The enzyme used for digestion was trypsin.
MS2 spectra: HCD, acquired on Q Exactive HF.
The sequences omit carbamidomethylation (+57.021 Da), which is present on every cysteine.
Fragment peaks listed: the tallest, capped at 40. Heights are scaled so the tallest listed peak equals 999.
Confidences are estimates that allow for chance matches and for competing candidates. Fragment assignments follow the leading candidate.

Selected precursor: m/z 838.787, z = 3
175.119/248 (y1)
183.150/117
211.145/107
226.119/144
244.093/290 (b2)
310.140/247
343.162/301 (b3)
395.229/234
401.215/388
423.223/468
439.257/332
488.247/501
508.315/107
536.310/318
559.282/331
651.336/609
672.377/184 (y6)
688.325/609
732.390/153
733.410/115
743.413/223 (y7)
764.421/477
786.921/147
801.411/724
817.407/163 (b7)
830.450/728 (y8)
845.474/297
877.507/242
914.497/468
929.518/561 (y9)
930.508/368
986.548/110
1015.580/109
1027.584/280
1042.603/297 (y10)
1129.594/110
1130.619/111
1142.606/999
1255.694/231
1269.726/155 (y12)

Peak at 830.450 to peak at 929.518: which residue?
Measured gap 99.068 versus residue mass 99.068: a match to valine (V).

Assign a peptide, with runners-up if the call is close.
NEVFLDVIESVNLLVSANGNVLR (0.99)

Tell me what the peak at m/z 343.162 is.
The ion observed at m/z 343.162 is b3. It represents the first 3 residues (NEV), charge 1+.

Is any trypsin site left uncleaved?
Missed cleavages: none.